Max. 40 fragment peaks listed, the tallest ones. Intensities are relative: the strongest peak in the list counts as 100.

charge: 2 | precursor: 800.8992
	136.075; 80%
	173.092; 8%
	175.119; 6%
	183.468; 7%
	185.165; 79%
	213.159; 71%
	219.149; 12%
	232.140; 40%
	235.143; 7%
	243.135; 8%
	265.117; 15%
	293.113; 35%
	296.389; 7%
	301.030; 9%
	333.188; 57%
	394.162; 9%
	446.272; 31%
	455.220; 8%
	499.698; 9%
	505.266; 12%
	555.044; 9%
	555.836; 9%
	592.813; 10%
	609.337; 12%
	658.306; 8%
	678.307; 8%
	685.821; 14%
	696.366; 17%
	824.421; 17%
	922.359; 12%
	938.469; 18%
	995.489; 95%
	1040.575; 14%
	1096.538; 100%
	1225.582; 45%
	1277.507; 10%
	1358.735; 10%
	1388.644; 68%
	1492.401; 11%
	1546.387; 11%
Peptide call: LVYETGNQSYITGR - confident, 99%
Mods: none; Chemical formula: C70H109N19O24; Theoretical neutral mass: 1599.7893 Da; Precursor mass error: -3.4 ppm; Species: Candidatus Thiodictyon; Residues whose order the peaks leave open: L1-V2
Assignments:
1096.54,y10
995.49,y9
136.08,Y immonium
185.17,a2
213.16,b2
1388.64,y12
333.19,y3
1225.58,y11
232.14,y2
293.11,int. YE
446.27,y4
938.47,y8
696.37,y6
824.42,y7
265.12,int. YE-CO
685.82,y12-H2O++
505.27,b4
609.34,y5
394.16,int. YET
175.12,y1

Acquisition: Sampled organism(s): Candidatus Thiodictyon syntrophicum str. Cad16. Sample conditions: strain: Cad16T; genome: GCA_002813775.1; material: cells from in situ dialysis bag culture; medium: autotrophic Pfennig's medium II; setting: Lake Cadagno chemocline, in situ. Digestion of the proteins employed trypsin. These are HCD spectra acquired on Q Exactive.